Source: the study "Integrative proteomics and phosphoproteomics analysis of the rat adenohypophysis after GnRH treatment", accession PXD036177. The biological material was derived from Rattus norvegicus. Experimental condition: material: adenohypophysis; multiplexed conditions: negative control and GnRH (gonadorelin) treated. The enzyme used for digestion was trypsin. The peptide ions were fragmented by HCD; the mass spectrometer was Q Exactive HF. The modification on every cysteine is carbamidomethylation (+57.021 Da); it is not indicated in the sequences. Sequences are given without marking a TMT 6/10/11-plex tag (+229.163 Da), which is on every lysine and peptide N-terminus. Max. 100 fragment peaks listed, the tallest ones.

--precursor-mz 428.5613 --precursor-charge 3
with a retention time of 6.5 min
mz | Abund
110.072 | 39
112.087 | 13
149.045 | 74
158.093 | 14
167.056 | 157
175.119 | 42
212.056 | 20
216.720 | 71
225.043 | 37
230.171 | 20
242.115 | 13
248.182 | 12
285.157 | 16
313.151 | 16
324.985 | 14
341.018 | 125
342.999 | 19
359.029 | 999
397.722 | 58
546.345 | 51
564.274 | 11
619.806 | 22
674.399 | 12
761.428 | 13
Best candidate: unidentified
Precursor neutral mass: 1282.662 Da